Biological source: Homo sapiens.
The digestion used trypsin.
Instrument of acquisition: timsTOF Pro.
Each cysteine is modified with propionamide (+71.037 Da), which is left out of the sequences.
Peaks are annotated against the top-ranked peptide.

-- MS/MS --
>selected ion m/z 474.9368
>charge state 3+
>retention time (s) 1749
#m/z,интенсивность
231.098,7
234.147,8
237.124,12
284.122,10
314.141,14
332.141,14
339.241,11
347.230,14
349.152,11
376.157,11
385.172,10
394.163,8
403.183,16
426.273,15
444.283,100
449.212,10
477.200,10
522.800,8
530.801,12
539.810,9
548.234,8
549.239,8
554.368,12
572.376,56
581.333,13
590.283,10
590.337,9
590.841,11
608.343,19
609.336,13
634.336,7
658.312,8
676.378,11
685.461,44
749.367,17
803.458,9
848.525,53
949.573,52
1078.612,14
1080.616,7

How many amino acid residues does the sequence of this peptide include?
13 amino acid residues.

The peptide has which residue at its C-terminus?
Lysine, K.

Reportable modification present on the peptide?
No modifications to list.

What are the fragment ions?
444.283 = y4, 572.376 = y5, 848.525 = y7, 949.573 = y8, 685.461 = y6, 403.183 = int(TATE), 426.273 = y4-H2O, 1078.612 = y9, 347.230 = y3, 581.333 = y10-H2O++, 554.368 = y5-H2O, 530.801 = y9-H2O++, 590.841 = y10++ isotope, 676.378 = y12++, 339.241 = int(IKP), 539.810 = y9++, 590.337 = y10++, 394.163 = int(ETY), 234.147 = y2, 231.098 = int(TE)

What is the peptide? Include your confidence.
ATATETYIKPISK - 99%

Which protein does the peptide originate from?
Unconventional myosin-Va (MYO5A, Q9Y4I1), residues 381 to 393.

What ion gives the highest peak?
m/z 444.283 is due to y4, that is, the last 4 residues (PISK), charge 1+.

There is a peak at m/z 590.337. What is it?
What appears at m/z 590.337 is y10++, namely the last 10 residues (TETYIKPISK), charge 2+.